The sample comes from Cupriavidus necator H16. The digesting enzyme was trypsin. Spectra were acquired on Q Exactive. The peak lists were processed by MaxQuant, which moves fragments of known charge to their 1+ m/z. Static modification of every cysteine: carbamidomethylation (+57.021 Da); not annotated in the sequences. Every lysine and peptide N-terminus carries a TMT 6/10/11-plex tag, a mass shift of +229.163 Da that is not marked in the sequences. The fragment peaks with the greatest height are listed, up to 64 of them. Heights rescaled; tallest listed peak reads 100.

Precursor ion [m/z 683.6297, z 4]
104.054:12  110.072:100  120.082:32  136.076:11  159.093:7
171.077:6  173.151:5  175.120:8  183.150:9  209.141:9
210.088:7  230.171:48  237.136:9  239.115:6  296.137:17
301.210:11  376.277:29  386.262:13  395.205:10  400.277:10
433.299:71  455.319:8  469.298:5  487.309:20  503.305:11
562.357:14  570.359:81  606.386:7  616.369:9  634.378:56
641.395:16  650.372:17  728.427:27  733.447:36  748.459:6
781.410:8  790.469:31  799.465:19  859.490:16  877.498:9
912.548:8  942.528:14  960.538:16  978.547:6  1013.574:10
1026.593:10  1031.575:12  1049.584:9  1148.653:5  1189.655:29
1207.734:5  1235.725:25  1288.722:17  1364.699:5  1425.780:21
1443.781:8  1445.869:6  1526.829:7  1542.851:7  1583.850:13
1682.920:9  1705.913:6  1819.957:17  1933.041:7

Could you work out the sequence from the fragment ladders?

Precursor: m/z 683.6297; charge: 4+; neutral mass: 2730.490 Da.

y series, C-terminal residue first, counted from water plus a proton (19.018):
y1 376.277: +357.259 = K(+229.16)
y2 433.299: +57.022 = G
y3 570.359: +137.060 = H
y4 641.395: +71.036 = A
y5 728.427: +87.032 = S
y6 799.465: +71.038 = A
y7 912.548: +113.083 = L/I
y8 1026.593: +114.045 = N
y9 1189.655: +163.062 = Y
y10 1288.722: +99.067 = V
y11 1425.780: +137.058 = H
y12 1526.829: +101.049 = T
y13 1583.850: +57.021 = G
y14 1682.920: +99.070 = V
Step from the final y ion to the whole peptide (MH+): 1048.58 = a gap that this step does not resolve

b ladder, read from the N-terminal end, beginning with a proton (1.007):
b1 301.210: +300.203 = A with the terminal +229.16
b2 400.277: +99.067 = V
b3 487.309: +87.032 = S
b4 634.378: +147.069 = F
b5 733.447: +99.069 = V
b6 790.469: +57.022 = G
b7 877.498: +87.029 = S
b8 978.547: +101.049 = T
b9 1049.584: +71.037 = A
b10 1148.653: +99.069 = V
b? 1443.781: +295.128 = a gap that this step does not resolve
b? 1542.851: +99.070 = V
b? 1705.913: +163.062 = Y
b? 1819.957: +114.044 = N
b? 1933.041: +113.084 = L/I

Peptide matched to the spectrum: AVSFVGSTAVGTHVYNLASAHGK, computed mass 2730.486 Da. The steps do not tell L from I, so the letters chosen there are not shown by the ladders.

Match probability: 99%
What each peak is: Imm-H = 110.072; Imm-F = 120.082; Imm-Y = 136.076; internal HV-CO = 209.141; cleaved tag = 230.171; internal HV = 237.136; internal TH = 239.115; internal GTH = 296.137; b1 = 301.210; y1 = 376.277; internal VGTH = 395.205; b2 = 400.277; y2 = 433.299; b3-H2O = 469.298; b3 = 487.309; y3 = 570.359; a4 = 606.386; b4-H2O = 616.369; b4 = 634.378; y4 = 641.395; y5 = 728.427; b5 = 733.447; b6 = 790.469; y6 = 799.465; b7-H2O = 859.490; b7 = 877.498; y7 = 912.548; b8-H2O = 960.538; b8 = 978.547; y8 = 1026.593; b9-H2O = 1031.575; b9 = 1049.584; b10 = 1148.653; y9 = 1189.655; y10 = 1288.722; y11 = 1425.780; b13 = 1443.781; y12 = 1526.829; b14 = 1542.851; y13 = 1583.850; y14 = 1682.920; b15 = 1705.913; b16 = 1819.957; b17 = 1933.041